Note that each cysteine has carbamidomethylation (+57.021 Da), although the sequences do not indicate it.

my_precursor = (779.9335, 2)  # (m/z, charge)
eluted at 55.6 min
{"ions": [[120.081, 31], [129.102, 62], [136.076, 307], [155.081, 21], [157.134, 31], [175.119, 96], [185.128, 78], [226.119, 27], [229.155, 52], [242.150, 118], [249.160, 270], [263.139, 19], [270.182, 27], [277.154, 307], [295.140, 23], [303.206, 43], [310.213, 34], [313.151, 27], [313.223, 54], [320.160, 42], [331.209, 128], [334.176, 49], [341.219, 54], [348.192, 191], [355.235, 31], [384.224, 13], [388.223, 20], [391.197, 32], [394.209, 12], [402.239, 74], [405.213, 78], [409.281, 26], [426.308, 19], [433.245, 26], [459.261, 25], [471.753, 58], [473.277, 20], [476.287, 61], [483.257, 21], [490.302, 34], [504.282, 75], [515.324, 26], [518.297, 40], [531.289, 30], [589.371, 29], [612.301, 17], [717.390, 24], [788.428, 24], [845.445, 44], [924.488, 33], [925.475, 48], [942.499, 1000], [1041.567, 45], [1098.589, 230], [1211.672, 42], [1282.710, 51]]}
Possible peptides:
  YLALGVPGASVAEGVR, almost certain, 99%
PTMs: none; Intensity explained: 78%; Bond coverage: 11 of 15; Measured neutral mass: 1557.852 Da; Order taken from the database: Y1-L2, S10-V11, A12-E13, G14-V15
Marked peaks:
942.499	y10+
136.076	imm(Y)
277.154	b2+
249.160	a2+
1098.589	y12+
348.192	b3+
331.209	y3+
242.150	int(ALG)
175.119	y1+
185.128	int(LA)
471.753	y10++
341.219	int(ALGV)
1282.710	y14+
925.475	y10-NH3+
1041.567	y11+
845.445	y9+
1211.672	y13+
518.297	b5+
490.302	a5+
924.488	y10-H2O+
355.235	int(LALG)
157.134	int(LA-CO)
531.289	y5+
270.182	int(LGV)
226.119	int(PGA)
313.151	int(PGAS)
788.428	y8+
717.390	y7+
483.257	int(PGASVA)
155.081	int(PG)

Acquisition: Organism of origin: Synechococcus elongatus PCC 7942 = FACHB-805. Sample conditions: strain: PCC 7942; material: isolated thylakoid membranes; genotype: wild type; medium: BG11; treatment: growth light (40 µmol photons m-2 s-1); time: 14 days. The peptides result from digestion with trypsin. Spectra from Q Exactive.